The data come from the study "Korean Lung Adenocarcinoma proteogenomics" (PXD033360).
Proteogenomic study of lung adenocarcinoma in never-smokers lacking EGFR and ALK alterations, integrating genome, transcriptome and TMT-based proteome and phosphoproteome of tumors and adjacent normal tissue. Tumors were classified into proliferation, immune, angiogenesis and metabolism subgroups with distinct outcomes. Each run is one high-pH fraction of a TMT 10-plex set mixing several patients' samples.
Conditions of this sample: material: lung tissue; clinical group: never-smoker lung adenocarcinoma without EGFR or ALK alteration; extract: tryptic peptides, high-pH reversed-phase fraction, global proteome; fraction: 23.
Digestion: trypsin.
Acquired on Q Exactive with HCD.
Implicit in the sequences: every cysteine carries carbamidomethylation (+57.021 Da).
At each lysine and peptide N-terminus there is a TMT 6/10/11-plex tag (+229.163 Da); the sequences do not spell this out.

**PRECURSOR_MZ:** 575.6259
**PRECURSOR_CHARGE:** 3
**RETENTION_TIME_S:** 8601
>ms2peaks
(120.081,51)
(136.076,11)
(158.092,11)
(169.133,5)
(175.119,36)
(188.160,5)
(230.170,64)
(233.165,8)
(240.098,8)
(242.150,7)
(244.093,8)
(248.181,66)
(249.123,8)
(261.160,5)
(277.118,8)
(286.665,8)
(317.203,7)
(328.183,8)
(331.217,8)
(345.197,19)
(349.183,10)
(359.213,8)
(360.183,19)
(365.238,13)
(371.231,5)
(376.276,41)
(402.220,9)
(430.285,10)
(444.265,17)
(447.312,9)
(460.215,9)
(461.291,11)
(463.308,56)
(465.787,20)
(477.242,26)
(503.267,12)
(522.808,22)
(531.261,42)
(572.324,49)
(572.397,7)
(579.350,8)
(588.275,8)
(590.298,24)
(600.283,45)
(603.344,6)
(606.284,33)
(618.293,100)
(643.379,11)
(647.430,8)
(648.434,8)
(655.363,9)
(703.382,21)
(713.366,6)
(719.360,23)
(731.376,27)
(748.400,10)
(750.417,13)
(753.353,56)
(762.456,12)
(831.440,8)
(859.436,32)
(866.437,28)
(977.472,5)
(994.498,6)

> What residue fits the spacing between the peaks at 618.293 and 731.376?
The gap comes to 113.083. The residue that fits is leucine or isoleucine (L/I), residue mass 113.084.

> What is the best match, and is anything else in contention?
DGESLQLFEQSSR
Confidence in the match: high

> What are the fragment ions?
y1 +R at 175.12; y3 +SS at 349.18; y4 +Q at 477.24; y5 +E at 606.28; y6 +F at 753.35; y7 +L at 866.44; y8 +Q at 994.50; b1 +D at 345.20; b2 +G at 402.22; b3 +E at 531.26; b4 +S at 618.29; b5 +L at 731.38; b6 +Q at 859.44; y1-17 at 158.09; y4-17 at 460.22; y5-18 at 588.28; y8-17 at 977.47; b4-18 at 600.28; b5-18 at 713.37; a1 at 317.20; a3 at 503.27; a4 at 590.30; a5 at 703.38; a6 at 831.44; int(LF-28) at 233.17; int(LQ) at 242.15; int(FE-28) at 249.12; int(LF) at 261.16; int(FE) at 277.12; F immonium at 120.08; cleaved tag at 230.17

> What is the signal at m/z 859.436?
That's b6 at m/z 859.436, in other words the first 6 residues (DGESLQ), charge 1+.

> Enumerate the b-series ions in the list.
b1, b2, b3, b4, b5 and b6.

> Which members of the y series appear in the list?
y1, y3, y4, y5, y6, y7 and y8.